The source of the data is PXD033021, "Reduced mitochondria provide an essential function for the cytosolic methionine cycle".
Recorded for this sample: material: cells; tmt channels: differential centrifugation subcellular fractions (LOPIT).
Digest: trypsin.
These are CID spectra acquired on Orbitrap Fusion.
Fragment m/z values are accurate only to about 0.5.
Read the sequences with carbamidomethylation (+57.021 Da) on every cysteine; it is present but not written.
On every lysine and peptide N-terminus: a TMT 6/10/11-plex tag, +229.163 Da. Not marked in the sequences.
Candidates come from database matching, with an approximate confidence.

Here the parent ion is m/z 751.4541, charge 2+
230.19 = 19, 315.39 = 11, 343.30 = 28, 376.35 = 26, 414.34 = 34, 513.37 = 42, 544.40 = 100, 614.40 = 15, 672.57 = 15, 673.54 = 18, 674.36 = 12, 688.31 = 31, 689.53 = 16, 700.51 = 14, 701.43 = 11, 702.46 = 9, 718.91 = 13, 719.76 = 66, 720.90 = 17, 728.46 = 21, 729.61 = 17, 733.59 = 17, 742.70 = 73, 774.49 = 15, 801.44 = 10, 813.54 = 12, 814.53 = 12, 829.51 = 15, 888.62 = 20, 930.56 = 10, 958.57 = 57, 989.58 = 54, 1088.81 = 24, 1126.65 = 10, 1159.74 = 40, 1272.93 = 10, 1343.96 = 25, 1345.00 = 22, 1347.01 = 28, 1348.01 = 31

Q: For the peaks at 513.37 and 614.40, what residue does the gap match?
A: Spacing 101.03 -> threonine (T), residue mass 101.05.

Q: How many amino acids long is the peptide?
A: Peptide length = 10 residues.

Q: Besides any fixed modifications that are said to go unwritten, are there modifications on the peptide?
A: None.

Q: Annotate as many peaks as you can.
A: y3 544.40, parent-H2O++ 742.70, b7 958.57, y7 989.58, b3 513.37, y9 1159.74, b2 414.34, b1 343.30, y1 376.35, y8 1088.81, b5 728.46, y6 888.62, y4 673.54, y5 774.49, b4 614.40, b6 829.51, a5 700.51, a1 315.39, b9 1126.65, a7 930.56

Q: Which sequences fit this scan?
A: IAVTNTEPAK
Estimated confidence: secure

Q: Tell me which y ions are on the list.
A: y1, y3, y4, y5, y6, y7, y8 and y9.

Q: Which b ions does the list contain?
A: b1, b2, b3, b4, b5, b6, b7 and b9.